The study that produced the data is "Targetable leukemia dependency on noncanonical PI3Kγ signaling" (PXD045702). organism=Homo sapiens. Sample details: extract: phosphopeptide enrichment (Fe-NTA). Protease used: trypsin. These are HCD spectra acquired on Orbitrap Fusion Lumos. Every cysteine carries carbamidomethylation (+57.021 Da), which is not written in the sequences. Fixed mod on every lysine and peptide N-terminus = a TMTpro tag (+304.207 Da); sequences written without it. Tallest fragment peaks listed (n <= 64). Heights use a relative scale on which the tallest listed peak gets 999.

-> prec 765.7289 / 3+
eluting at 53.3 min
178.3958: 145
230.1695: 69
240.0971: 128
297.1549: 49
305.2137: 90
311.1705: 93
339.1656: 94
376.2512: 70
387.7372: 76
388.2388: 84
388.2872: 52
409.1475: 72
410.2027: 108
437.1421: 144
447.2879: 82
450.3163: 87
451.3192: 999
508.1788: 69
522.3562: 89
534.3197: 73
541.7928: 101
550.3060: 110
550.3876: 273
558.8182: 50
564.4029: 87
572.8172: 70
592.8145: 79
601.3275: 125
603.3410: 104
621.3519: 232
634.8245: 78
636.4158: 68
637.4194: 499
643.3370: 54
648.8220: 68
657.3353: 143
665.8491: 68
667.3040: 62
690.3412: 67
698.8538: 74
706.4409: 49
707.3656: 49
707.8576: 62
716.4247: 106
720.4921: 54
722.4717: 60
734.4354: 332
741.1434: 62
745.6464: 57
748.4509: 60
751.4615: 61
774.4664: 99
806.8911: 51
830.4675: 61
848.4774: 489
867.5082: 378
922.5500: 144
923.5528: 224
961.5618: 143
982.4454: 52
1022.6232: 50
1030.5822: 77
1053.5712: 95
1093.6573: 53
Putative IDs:
#1 AASSLNLS[Phospho]NGETESVK 99%
PTMs: phosphorylation on S8; Monoisotopic mass: 2294.1652 Da; Backbone bonds with an ion: 12 of 15; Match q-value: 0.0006; Measured neutral mass: 2294.165 Da; Order taken from the database: S8-N9, G10-E11, T12-E13
Peak labels:
mz,ion
305.2137,tag ion
376.2512,b1
447.2879,b2
451.3192,y1
534.3197,b3
550.3876,y2
603.3410,b4-H2O
621.3519,b4
637.4194,y3
706.4409,a5
716.4247,b5-H2O
734.4354,b5
748.4509,y4-H2O
830.4675,b6-H2O
848.4774,b6
867.5082,y5
961.5618,b7
1030.5822,b8-H3PO4
1053.5712,y7